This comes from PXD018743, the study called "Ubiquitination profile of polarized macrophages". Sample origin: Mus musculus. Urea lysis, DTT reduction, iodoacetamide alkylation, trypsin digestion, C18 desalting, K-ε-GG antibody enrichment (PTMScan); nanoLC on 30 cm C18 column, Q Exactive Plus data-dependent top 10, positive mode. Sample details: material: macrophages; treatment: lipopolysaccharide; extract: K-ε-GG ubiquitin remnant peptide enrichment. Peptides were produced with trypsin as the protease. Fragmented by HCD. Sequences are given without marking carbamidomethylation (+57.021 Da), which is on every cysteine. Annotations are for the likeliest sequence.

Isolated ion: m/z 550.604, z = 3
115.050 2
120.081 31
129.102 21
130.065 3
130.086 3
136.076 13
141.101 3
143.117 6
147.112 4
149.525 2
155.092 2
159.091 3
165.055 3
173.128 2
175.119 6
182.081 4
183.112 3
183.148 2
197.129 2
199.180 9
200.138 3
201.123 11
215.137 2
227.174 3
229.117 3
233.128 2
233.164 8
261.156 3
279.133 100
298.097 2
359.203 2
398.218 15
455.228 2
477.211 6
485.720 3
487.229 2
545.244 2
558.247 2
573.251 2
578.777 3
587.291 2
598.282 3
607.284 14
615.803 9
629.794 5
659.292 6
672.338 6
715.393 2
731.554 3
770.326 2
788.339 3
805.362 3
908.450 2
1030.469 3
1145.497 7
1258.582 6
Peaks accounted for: imm F 120.081, imm Y 136.076, y1 182.081, LI-CO internal 199.180, DL-CO internal 201.123, LI internal 227.174, DL internal 229.117, a2 233.164, b2 261.156, y2 279.133, HC internal 298.097, b3 398.218, b4 558.247, b8++ 573.251, b9++ 629.794, b5 659.292, b6-H2O 770.326, b6 788.339, b7 1030.469, b8 1145.497, b9 1258.582
Sequences that fit: {"FLHCTEK[+114.0429]DLIPY": "99%"}
Modified residues: a diglycine remnant of ubiquitin on K7
Calculated monoisotopic mass: 1648.7919 Da
Share of listed intensity explained: 64%
Cleavages seen: 10 of 11
Taxon: Mus musculus
Measured neutral mass: 1648.790 Da
Order not shown by the fragments: F1-L2